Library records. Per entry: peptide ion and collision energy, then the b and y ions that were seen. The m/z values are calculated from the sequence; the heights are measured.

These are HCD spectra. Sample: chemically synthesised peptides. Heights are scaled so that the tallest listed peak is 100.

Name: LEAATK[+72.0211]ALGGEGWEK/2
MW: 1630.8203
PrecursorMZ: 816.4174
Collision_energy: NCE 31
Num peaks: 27
147.113 33 y1
243.134 100 b2
276.155 22 y2
314.171 43 b3
385.208 18 b4
462.235 9 y3
486.256 16 b5
519.256 26 y4
557.293 9 b11^2
573.793 3 y10^2
624.317 1 y11^2
648.299 4 y5
686.372 26 b6
705.320 19 y6
743.365 1 b14^2
757.409 11 b7
762.342 82 y7
870.493 3 b8
875.426 57 y8
946.463 76 y9
1113.579 1 b11
1146.579 20 y10
1247.627 35 y11
1318.664 14 y12
1389.701 26 y13
1485.722 1 b14
1518.743 2 y14

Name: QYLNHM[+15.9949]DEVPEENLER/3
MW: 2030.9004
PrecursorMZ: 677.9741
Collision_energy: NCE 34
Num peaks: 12
175.119 37 y1
209.126 4 y3^2
304.162 5 y2
443.717 39 y7^2
531.289 14 y4
660.331 28 y5
789.374 20 y6
814.354 7 y13^2
864.880 9 b14^2
886.427 100 y7
929.402 12 b15^2
952.428 17 y15^2

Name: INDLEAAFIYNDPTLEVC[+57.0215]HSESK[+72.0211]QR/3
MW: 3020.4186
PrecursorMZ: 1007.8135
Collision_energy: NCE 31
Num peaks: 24
175.119 50 y1
228.134 33 b2
303.178 5 y2
343.161 100 b3
360.188 4 y5^2
456.245 11 b4
503.294 12 y3
585.288 22 b5
590.326 19 y4
601.783 4 y9^2
656.325 10 b6
719.368 10 y5
727.362 12 b7
874.430 18 b8
943.459 18 y7
987.515 17 b9
1152.036 10 b20^2
1183.558 5 y19^2
1202.558 3 y9
1260.073 21 b22^2
1264.621 2 b11
1331.601 8 y10
1360.131 45 b23^2
1379.648 2 b12

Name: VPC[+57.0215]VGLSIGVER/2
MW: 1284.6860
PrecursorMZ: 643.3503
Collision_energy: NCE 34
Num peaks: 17
175.119 18 y1
197.128 16 b2
304.162 2 y2
357.159 40 b3
403.230 2 y3
456.228 7 b4
460.251 14 y4
513.249 1 b5
545.290 4 y10^2
573.336 7 y5
593.816 50 y11^2
660.367 32 y6
773.452 13 y7
830.473 100 y8
929.541 67 y9
1089.572 58 y10
1186.625 8 y11

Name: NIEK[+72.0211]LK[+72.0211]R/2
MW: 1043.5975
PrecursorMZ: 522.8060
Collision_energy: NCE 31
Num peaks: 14
175.119 26 y1
228.134 22 b2
279.150 1 b4^2
344.721 4 y4^2
357.177 5 b3
375.235 16 y2
409.243 2 y5^2
465.785 4 y6^2
488.319 25 y3
557.293 4 b4
670.377 1 b5
688.435 31 y4
817.478 100 y5
930.562 1 y6

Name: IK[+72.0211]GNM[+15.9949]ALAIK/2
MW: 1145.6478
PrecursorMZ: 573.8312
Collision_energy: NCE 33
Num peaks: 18
147.113 35 y1
260.197 18 y2
314.207 32 b2
316.657 5 b5^2
331.234 26 y3
352.176 9 b6^2
371.229 5 b3
408.718 4 b7^2
444.318 9 y4
515.355 5 y5
517.289 42 y9^2
632.307 2 b5
703.344 12 b6
776.433 8 y7
816.428 5 b7
833.455 100 y8
887.466 8 b8
1033.571 29 y9

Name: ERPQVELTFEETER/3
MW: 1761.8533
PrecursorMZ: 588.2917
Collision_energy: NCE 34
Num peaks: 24
175.119 46 y1
256.135 5 b4^2
286.151 11 b2
304.162 6 y2
305.669 6 b5^2
370.190 9 b6^2
405.209 24 y3
405.685 3 y6^2
426.732 5 b7^2
456.209 3 y7^2
477.256 9 b8^2
511.262 37 b4
534.252 52 y4
610.331 35 b5
663.294 85 y5
739.362 100 y12^2
739.373 100 b6
810.363 79 y6
852.457 30 b7
911.411 56 y7
953.505 16 b8
1024.495 18 y8
1100.573 4 b9
1153.537 4 y9

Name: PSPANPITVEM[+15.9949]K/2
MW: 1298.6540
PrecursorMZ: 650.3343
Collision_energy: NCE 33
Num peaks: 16
147.113 66 y1
185.092 45 b2
282.145 12 b3
294.148 34 y2
353.182 31 b4
417.225 12 y7^2
423.191 14 y3
467.225 16 b5
522.259 15 y4
558.292 48 y10^2
623.307 35 y5
833.444 100 y7
947.487 28 y8
1018.524 15 y9
1115.577 27 y10
1202.609 19 y11

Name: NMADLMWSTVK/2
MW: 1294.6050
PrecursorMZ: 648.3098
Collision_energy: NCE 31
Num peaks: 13
147.113 75 y1
246.091 100 b2
246.181 38 y2
317.128 42 b3
347.229 37 y3
432.155 15 b4
434.261 50 y4
620.340 51 y5
676.279 1 b6
751.381 35 y6
864.465 32 y7
979.492 47 y8
1050.529 47 y9